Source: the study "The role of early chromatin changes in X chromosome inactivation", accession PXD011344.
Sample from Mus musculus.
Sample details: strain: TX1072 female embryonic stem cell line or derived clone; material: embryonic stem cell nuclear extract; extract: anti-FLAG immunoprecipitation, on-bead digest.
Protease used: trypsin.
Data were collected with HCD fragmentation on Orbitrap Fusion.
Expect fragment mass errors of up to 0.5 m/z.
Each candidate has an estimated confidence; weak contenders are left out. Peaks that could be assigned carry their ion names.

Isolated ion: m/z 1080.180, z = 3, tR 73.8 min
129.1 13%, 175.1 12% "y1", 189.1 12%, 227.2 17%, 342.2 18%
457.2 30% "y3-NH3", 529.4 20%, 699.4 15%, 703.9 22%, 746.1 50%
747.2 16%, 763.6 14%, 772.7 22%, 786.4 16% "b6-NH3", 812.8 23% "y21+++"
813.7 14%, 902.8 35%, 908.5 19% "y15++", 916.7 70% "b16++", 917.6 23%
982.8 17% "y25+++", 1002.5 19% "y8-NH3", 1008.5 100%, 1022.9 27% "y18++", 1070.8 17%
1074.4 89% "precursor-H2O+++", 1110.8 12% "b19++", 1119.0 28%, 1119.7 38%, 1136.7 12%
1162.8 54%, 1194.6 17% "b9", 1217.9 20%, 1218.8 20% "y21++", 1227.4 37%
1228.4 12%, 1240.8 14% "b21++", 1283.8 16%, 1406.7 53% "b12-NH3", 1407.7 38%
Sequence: YERQPEYLDATGGTLHPYQMEGLN[+0.9840]WLR
Estimated probability: 30%
Other candidates: YERQPEYLDATGGTLHPYQ[+0.9840]MEGLNWLR, probability 25%; anything else, probability 45%
These differ only in where the modification sits.